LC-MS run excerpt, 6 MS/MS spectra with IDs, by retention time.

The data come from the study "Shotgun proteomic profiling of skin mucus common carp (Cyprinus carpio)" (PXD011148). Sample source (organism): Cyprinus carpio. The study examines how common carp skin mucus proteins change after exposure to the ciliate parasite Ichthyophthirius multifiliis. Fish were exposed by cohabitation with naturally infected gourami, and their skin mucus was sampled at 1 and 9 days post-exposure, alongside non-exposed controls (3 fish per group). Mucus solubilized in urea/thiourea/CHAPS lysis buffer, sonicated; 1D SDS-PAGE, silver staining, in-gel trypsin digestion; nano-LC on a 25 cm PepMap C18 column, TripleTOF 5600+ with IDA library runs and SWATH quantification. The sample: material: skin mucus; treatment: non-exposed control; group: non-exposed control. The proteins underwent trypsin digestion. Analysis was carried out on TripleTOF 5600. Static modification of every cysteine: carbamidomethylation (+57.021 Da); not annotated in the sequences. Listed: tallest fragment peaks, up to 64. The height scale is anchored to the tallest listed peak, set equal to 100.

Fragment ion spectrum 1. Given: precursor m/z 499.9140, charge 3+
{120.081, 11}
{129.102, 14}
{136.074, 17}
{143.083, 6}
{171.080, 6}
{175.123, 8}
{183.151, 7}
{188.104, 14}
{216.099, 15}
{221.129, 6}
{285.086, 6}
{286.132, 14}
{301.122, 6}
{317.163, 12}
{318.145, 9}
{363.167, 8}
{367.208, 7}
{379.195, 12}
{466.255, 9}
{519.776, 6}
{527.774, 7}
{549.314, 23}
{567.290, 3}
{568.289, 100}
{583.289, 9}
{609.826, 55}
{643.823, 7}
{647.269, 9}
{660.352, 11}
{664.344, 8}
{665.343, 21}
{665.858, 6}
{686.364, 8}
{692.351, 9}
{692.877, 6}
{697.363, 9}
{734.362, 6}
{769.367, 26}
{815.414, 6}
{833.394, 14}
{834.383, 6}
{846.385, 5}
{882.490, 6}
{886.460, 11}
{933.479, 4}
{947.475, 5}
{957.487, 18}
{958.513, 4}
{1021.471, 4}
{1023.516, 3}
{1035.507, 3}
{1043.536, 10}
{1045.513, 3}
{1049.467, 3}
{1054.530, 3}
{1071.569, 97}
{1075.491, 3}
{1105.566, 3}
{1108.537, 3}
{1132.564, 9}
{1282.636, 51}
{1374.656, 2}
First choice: NTFPAM(+15.99)RDFVQR
ID confidence: probable, 90%
Precursor mass error: +0.5 ppm | Intensity explained: 46% | Bonds covered: 5 of 11 | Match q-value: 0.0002 | Order not fixed by the main ion series: P4-R7, F9-R12
Fragment ions: immonium F (120.081); a2 (188.104); b2 (216.099); b3 (363.167); y9(3+) (379.195); y4 (549.314); y9(2+) (568.289); y11-CH4SO(2+) (660.352); y5 (664.344); y11(2+) (692.351); b7 (834.383); y9-CH4SO (1071.569); y10 (1282.636)

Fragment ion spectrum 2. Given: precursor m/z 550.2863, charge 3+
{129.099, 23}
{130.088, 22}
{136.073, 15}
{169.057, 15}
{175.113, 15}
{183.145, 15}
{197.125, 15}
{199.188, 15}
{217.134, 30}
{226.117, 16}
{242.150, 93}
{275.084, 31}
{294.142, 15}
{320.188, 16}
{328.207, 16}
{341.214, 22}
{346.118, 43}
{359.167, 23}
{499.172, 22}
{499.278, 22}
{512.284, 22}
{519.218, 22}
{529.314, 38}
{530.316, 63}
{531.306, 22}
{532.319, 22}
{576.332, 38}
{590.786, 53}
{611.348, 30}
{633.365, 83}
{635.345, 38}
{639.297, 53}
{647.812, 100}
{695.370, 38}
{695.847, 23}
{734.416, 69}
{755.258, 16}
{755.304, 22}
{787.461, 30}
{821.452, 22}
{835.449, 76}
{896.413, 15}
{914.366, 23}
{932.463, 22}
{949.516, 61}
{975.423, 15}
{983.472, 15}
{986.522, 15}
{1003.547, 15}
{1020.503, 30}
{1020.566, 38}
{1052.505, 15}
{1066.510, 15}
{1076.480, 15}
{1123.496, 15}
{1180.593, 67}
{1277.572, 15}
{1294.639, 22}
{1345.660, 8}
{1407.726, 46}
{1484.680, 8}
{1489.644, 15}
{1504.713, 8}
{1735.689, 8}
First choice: GALINCANTTGPFGKK
ID confidence: probable, 90%
Precursor mass error: -1.9 ppm | Intensity explained: 42% | Bonds covered: 7 of 15 | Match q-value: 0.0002 | Order not fixed by the main ion series: G1-L3, N8-T9, G11-K16
Fragment ions: y1-NH3 (130.088); b3 (242.150); NCA internal (346.118); y11(2+) (590.786); y6 (633.365); y12-NH3(2+) (639.297); y12(2+) (647.812); y13-NH3(2+) (695.847); y7 (734.416); y9 (949.516); y10 (1020.566); y11 (1180.593); y12-NH3 (1277.572); y12 (1294.639); y13 (1407.726)

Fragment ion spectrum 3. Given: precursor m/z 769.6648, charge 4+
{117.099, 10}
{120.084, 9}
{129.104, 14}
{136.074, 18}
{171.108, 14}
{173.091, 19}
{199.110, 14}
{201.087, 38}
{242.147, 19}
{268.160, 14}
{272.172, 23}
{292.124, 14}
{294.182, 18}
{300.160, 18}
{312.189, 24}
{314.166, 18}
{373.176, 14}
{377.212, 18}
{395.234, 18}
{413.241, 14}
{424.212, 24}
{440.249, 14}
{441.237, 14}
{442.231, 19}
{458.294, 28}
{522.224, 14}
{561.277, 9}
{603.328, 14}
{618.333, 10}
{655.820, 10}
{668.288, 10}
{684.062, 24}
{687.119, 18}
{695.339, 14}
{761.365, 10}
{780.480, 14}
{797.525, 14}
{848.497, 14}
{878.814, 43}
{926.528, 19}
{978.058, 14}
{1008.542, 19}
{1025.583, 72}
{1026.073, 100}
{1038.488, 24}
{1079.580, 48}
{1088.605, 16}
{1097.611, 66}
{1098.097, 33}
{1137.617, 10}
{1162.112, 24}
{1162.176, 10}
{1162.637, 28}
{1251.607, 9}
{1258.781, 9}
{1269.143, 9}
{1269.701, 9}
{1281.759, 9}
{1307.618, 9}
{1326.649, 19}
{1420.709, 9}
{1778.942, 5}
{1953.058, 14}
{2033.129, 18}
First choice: EAIQPTLEGSPTGGQAKEILEELQKRPR
ID confidence: probable, 90%
Precursor mass error: -1.9 ppm | Intensity explained: 40% | Bonds covered: 11 of 27 | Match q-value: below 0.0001 | Protein's organism: Cyprinus carpio | Order not fixed by the main ion series: E1-A2, P5-L7, G9-S10, G13-E18, I19-E22, L23-R26, P27-R28
Fragment ions: a2 (173.091); b2 (201.087); y2 (272.172); b3 (314.166); b4-H2O (424.212); IQPT internal (440.249); PTLE internal (441.237); b4 (442.231); y18(3+) (684.062); y6-NH3 (780.480); y6 (797.525); y24(3+) (878.814); y16(2+) (926.528); y18(2+) (1025.583); y20-H2O(2+) (1088.605); y20(2+) (1097.611); y21(2+) (1162.112); y10 (1281.759); y17 (1953.058); y18-NH3 (2033.129)

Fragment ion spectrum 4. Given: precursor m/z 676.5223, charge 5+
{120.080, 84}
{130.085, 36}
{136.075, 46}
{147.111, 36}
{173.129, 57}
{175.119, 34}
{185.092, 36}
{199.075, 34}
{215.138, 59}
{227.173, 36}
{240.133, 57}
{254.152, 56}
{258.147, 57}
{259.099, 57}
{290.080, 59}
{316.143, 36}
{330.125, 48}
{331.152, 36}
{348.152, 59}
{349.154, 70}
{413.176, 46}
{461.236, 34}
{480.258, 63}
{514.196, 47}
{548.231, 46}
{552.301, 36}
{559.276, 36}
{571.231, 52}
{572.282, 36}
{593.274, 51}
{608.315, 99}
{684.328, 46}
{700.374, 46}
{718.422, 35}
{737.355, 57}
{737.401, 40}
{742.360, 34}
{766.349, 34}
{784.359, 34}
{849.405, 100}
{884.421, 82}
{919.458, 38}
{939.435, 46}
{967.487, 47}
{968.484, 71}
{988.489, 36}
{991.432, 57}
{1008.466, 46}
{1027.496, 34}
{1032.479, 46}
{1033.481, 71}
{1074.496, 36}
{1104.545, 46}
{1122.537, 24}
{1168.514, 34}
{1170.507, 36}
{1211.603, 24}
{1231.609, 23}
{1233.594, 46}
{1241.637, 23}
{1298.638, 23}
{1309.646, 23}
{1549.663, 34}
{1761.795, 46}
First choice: EKPSYICEIIATVDFNSDKHM(+15.99)FEQGFTR
ID confidence: probable, 90%
Precursor mass error: +1.6 ppm | Intensity explained: 29% | Bonds covered: 8 of 27 | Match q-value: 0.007 | Protein's organism: Cyprinus carpio | Order not fixed by the main ion series: E1-K2, P3-I10, A11-K19, H20-M21, G25-T27
Fragment ions: immonium F (120.080); immonium Y (136.075); y1 (175.119); b2-H2O (240.133); b2 (258.147); PSY internal (348.152); PSYI internal (461.236); y4 (480.258); y5 (608.315); b6-H2O (700.374); y6 (737.355); y7 (884.421); b18-NH3(2+) (1033.481); y9 (1168.514); b10 (1233.594)

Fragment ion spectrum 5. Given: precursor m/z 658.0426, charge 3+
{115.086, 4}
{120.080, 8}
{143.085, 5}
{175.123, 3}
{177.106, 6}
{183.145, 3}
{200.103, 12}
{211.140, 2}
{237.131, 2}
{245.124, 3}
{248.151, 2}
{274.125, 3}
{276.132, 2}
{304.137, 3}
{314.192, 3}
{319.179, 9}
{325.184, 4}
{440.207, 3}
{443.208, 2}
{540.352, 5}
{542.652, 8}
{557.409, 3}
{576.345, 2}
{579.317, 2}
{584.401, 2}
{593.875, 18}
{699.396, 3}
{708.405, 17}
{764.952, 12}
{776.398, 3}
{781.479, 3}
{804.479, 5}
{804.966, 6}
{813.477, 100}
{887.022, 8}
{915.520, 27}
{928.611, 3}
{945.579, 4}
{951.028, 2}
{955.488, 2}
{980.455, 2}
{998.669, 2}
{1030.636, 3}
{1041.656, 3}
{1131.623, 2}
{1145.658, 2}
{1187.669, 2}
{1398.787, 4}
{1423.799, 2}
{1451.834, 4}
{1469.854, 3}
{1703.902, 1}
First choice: AAGFPLNDQLFQLIIRR
ID confidence: probable, 90%
Precursor mass error: +0.3 ppm | Intensity explained: 70% | Bonds covered: 7 of 16 | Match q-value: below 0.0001 | Order not fixed by the main ion series: N7-D8, Q9-R17
Fragment ions: a2 (115.086); immonium F (120.080); b3 (200.103); FQ internal (276.132); y2-NH3 (314.192); PLN internal (325.184); y9(2+) (593.875); y11-H2O(2+) (699.396); y11(2+) (708.405); y12(2+) (764.952); y13-H2O(2+) (804.479); y13-NH3(2+) (804.966); y13(2+) (813.477); y14(2+) (887.022); y15(2+) (915.520); y16(2+) (951.028); y8-NH3 (1041.656); y11-NH3 (1398.787)

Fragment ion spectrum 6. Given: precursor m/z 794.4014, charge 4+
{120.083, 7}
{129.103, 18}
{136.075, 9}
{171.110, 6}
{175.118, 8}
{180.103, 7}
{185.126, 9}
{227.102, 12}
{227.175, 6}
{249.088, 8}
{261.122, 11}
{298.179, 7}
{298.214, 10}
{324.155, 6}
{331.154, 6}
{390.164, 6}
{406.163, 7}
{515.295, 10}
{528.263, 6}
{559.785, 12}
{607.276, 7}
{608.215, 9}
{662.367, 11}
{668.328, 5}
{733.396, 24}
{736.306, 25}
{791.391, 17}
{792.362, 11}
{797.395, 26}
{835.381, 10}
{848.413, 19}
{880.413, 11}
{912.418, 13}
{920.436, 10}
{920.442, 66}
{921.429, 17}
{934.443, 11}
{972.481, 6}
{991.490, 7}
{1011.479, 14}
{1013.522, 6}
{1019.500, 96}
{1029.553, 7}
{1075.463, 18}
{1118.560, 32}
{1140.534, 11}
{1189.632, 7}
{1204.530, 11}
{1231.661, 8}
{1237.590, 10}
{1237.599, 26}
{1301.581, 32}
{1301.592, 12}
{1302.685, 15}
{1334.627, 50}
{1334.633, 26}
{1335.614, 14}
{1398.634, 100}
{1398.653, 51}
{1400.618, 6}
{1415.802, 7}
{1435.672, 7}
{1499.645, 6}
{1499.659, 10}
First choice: ALKSDFEEVVLALLM(+15.99)TPPEYDAFEM(+15.99)KR
ID confidence: confident, 99%
Precursor mass error: +3.2 ppm | Intensity explained: 53% | Bonds covered: 15 of 26 | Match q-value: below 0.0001 | Order not fixed by the main ion series: A1-L2, K3-E7, L14-M15, E19-Y20, A22-K26
Fragment ions: immonium F (120.083); immonium Y (136.075); y1 (175.118); b2 (185.126); PE internal (227.102); LL internal (227.175); M(+15.99)T internal (249.088); LAL internal (298.214); PPE internal (324.155); PEY internal (390.164); y4-CH4SO (515.295); b10(2+) (559.785); y6-CH4SO (733.396); b7 (791.391); y6 (797.395); y14(2+) (880.413); y7 (912.418); b8 (920.436); y16(2+) (972.481); b9 (1019.500); b10 (1118.560); y9-CH4SO (1140.534); y9 (1204.530); b11 (1231.661); y10 (1301.581); b12 (1302.685); y11-CH4SO (1334.633); y11 (1398.634); b13 (1415.802); y12-CH4SO (1435.672); y12 (1499.659)